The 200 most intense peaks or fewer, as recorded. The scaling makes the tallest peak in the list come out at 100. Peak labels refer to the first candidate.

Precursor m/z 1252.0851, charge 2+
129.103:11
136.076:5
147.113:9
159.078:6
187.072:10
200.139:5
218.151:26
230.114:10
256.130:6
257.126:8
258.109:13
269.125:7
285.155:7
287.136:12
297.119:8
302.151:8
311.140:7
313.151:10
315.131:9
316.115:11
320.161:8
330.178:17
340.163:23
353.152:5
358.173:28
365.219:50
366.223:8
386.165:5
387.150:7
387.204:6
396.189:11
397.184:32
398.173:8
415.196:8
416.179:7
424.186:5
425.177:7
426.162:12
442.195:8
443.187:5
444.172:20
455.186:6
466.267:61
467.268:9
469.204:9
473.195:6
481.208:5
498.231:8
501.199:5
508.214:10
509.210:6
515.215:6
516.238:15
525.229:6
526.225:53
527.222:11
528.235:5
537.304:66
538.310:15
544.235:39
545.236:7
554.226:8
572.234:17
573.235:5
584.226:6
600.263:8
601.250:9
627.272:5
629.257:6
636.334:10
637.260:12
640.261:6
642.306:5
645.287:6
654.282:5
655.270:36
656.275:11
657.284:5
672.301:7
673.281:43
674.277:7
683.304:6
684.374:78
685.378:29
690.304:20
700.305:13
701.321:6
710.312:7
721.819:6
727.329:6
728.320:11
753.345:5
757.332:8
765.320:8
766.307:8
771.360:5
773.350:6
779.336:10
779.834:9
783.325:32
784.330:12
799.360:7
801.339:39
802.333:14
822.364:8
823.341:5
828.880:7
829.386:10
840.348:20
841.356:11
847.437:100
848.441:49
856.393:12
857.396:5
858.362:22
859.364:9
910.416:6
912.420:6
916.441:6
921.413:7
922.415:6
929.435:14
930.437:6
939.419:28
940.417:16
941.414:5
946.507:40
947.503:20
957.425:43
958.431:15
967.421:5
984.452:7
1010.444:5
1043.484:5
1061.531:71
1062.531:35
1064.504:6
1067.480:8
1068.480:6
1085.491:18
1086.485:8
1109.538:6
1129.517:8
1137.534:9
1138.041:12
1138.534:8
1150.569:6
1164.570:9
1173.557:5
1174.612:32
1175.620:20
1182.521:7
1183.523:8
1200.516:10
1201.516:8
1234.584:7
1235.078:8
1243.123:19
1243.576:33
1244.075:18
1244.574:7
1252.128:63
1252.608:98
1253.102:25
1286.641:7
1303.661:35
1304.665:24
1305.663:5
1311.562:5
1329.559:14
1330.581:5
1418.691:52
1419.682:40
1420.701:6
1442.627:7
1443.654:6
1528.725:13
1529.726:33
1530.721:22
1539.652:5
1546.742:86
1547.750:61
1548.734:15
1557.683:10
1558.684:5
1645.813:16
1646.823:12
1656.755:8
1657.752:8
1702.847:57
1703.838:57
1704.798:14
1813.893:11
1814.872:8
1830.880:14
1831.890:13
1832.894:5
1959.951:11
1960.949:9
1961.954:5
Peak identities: y1+ (147.113), y2+ (218.151), y3+ (365.219), y4+ (466.267), y5+ (537.304), y6+ (684.374), y7+ (847.437), y8+ (946.507), y9+ (1061.531), y10+ (1174.612), y11+ (1303.661), y12+ (1418.691), y13+ (1546.742), y14+ (1645.813), y15+ (1702.847), y16+ (1830.880), y17+ (1959.951), y21++ (1137.534), b2+ (159.078), b3+ (230.114), b4+ (287.136), b5+ (358.173), b6+ (415.196), b7+ (544.235), b8+ (673.281), b9+ (801.339), b10+ (858.362), b11+ (957.425), b12+ (1085.491), b13+ (1200.516), b14+ (1329.559), b16+ (1557.683), y1-H2O+ (129.103), y2-H2O+ (200.139), y11-NH3+ (1286.641), y13-H2O+ (1528.725), y13-NH3+ (1529.726), y19-H2O++ (1064.504), b4-H2O+ (269.125), b5-H2O+ (340.163), b6-H2O+ (397.184), b7-H2O+ (526.225), b8-H2O+ (655.270), b9-H2O+ (783.325), b10-H2O+ (840.348), b11-H2O+ (939.419), b12-H2O+ (1067.480), b16-H2O+ (1539.652), a5+ (330.178), a8+ (645.287), a9+ (773.350), a11+ (929.435), p-NH3++ (1243.576), GE internal (187.072), GAGA internal (257.126), EQ internal (258.109), QGV internal (285.155), EQG-H2O internal (297.119), FAT-H2O internal (302.151), YF internal (311.140), EQG internal (315.131), GEE internal (316.115), FAT internal (320.161), EEQ internal (387.150), GEEQ internal (444.172), Y immonium (136.076), y3+ 13C (366.223), y4+ 13C (467.268), y5+ 13C (538.310), b7+ 13C (545.236), b8-H2O+ 13C (656.275), b8-H2O+ 13C2 (657.284), y6+ 13C (685.378), b9-H2O+ 13C (784.330), b10-H2O+ 13C (841.356), y7+ 13C (848.441), b10+ 13C (859.364), a11+ 13C (930.437), b11-H2O+ 13C (940.417), b11-H2O+ 13C2 (941.414), y8+ 13C (947.503), b11+ 13C (958.431), y9+ 13C (1062.531), b12-H2O+ 13C (1068.480), y21++ 13C (1138.041), y21++ 13C2 (1138.534), y10+ 13C (1175.620), b13+ 13C (1201.516), p-NH3++ 13C (1244.075), p-NH3++ 13C2 (1244.574), y11+ 13C (1304.665), y11+ 13C2 (1305.663), y13-NH3+ 13C (1530.721), y13+ 13C (1547.750), b16+ 13C (1558.684), y14+ 13C (1646.823), y15+ 13C (1703.838), y16+ 13C (1831.890), y16+ 13C2 (1832.894), y17+ 13C (1960.949), y17+ 13C2 (1961.954)
Rank 1: TGAGAGEEQGVQDEIDVYFATFAK (near certain)
Mods: none | Molecular formula: C110H163N27O40 | Mass error: +0.2 ppm | Share of listed intensity explained: 69% | Bonds covered: 22 of 23 | Protein: 8-amino-7-oxononanoate synthase (Celly_2722, F0RAH6)

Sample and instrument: Species in the dataset: Cellulophaga lytica and Pseudosulfitobacter pseudonitzschiae. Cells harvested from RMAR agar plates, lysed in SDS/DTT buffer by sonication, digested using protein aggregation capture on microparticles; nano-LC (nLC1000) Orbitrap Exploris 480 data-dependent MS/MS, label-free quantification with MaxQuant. Recorded for this sample: material: cells from agar colonies; medium: RMAR agar (1.2% agar). Digestion was done with trypsin. Fragmentation by HCD; spectra measured on Orbitrap Exploris 480.